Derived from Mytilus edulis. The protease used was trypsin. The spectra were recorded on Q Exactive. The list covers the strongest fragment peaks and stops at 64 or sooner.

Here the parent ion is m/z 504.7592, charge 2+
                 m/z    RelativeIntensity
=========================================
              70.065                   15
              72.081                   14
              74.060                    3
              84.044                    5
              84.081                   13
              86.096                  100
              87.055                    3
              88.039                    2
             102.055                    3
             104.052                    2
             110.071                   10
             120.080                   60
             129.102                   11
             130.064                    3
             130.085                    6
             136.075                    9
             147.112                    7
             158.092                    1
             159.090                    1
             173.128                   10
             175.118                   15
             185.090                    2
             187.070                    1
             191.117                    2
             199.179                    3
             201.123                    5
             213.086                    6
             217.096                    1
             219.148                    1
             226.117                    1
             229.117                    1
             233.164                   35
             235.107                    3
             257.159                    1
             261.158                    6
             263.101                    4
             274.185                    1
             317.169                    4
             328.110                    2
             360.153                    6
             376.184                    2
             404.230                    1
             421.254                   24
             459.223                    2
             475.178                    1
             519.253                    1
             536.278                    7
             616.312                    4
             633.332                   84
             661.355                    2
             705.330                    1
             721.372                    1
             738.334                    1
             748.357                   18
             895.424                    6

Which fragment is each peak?
y1 +R at 175.118; y2 +V at 274.185; y3 +F at 421.254; y4 +D at 536.278; y5 +P at 633.332; y5++ at 317.169; y6 +D at 748.357; y7 +F at 895.424; b2 +LF at 261.158; b3 +D at 376.184; y1-NH3 at 158.092; y2-NH3 at 257.159; y3-NH3 at 404.230; y4-NH3 at 519.253; a2 at 233.164; internal-DP-CO at 185.090; internal-DP at 213.086; internal-FD-CO at 235.107; internal-FD at 263.101; internal-DPD at 328.110; internal-FDP at 360.153; internal-PDFV at 459.223; internal-FDPD at 475.178; immonium P at 70.065; immonium V at 72.081; immonium L/I at 86.096; immonium D at 88.039; immonium F at 120.080

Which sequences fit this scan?
LFDPDFVR
How sure: 0.99

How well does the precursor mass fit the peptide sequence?
Theoretical m/z = 504.7611, thus error = -3.7 ppm.

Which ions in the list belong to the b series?
b2 and b3.

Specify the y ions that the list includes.
y1, y2, y3, y4, y5, y6 and y7.